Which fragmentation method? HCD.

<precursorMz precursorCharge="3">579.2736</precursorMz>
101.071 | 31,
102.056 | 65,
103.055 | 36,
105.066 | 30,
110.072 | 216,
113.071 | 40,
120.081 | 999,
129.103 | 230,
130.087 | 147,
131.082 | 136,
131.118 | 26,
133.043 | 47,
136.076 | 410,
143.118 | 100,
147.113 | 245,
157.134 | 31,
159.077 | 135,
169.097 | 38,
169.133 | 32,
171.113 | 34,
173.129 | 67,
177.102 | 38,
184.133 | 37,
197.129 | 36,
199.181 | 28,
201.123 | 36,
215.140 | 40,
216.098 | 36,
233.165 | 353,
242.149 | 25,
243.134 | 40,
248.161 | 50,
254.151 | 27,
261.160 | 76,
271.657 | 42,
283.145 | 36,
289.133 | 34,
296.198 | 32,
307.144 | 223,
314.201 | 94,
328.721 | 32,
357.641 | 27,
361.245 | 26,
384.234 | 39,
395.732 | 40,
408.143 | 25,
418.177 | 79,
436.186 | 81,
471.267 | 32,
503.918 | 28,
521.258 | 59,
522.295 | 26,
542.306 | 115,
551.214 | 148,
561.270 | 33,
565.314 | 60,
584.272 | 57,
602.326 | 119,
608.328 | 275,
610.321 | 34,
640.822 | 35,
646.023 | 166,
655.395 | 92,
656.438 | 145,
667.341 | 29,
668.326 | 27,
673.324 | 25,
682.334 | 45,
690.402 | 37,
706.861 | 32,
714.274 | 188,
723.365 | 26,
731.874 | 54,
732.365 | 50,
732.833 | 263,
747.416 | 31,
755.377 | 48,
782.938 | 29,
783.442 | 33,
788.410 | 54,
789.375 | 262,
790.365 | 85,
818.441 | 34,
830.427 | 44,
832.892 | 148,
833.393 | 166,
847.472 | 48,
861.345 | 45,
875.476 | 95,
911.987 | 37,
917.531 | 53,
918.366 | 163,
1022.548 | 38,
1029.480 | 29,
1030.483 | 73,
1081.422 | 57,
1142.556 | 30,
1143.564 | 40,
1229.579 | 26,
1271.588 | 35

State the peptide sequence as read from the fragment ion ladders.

At charge 3+, a precursor m/z of 579.2736 gives a neutral mass of 1734.799 Da.

y ladder, read from the C-terminal end, beginning with water plus a proton (19.018):
y1 147.113: +128.095 = K
y2 307.144: +160.031 = C(+57.02)
y3 436.186: +129.042 = E
y4 551.214: +115.028 = D
y5 714.274: +163.060 = Y
y6 861.345: +147.071 = F
y7 918.366: +57.021 = G
y8 1081.422: +163.056 = Y
MH+ minus the last y ion: 654.38 = residues left unassigned

b series, read from the N-terminus, starting from a proton (1.007):
b2 159.077: +158.070 = a gap that could be A + S, or G + T
b ion 542.306: +383.229 = residues left unassigned
b ion 655.395: +113.089 = L/I
b ion 875.476: +220.081 = a gap that could be G + Y
b ion 1022.548: +147.072 = F

Result: <158.070><383.229>LYGFYDEC(cam)K, incomplete where a mass is shown. Mass does not tell L from I, so L stands for either.

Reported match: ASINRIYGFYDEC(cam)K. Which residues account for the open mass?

AS accounts for the 158.070 gap (calc. 158.069).
INR accounts for the 383.229 gap (calc. 383.228).
Its calculated mass is 1734.804 Da, and the precursor gives 1734.799.

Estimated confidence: 99%
Assigned peaks: 120.081 (imm F), 136.076 (imm Y), 732.833 (y11++), 789.375 (y12++), 147.113 (y1), 129.103 (y1-H2O), 307.144 (y2), 714.274 (y5), 833.393 (y13++ isotope), 918.366 (y7), 832.892 (y13++), 551.214 (y4), 130.087 (y1-NH3), 131.082 (a2), 159.077 (b2), 542.306 (b5), 875.476 (b8), 655.395 (b6), 436.186 (y3), 418.177 (y3-H2O), 173.129 (SI-CO internal), 102.056 (imm E), 1081.422 (y8), 133.043 (imm C(cam)), 861.345 (y6), 271.657 (b5++), 384.234 (INR internal), 1022.548 (b9), 201.123 (SI internal), 289.133 (y2-H2O), 471.267 (SINR internal), 254.151 (b3-H2O), 357.641 (y5++), 408.143 (YDE internal)